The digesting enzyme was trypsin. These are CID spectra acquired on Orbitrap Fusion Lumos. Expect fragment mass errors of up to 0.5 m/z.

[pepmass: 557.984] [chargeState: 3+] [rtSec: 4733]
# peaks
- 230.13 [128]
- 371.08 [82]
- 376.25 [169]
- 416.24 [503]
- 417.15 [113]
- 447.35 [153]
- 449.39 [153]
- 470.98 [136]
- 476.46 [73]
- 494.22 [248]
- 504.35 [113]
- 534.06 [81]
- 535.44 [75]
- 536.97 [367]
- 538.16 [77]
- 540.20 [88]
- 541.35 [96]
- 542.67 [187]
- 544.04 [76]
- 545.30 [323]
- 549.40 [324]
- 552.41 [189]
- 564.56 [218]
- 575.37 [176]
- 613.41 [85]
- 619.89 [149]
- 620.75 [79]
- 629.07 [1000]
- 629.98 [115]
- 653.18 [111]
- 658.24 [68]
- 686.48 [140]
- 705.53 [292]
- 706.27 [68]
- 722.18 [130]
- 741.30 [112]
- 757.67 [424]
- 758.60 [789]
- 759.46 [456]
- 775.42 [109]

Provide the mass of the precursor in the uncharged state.
M = (m/z − 1.00728) × 3 = 1670.930 Da.

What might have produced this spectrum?
#1 [+229.1629]-ADEPVRAEQAK[+229.1629] [almost certain]

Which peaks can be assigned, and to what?
mz,ion
376.25,y1
416.24,b2
417.15,b2 isotope
447.35,y2
449.39,b6 2+
545.30,b3
549.40,b8 2+
564.56,y8 2+
575.37,y3
613.41,b9 2+
619.89,y9-H2O 2+
629.07,y9 2+
686.48,y10 2+
741.30,b5
775.42,y5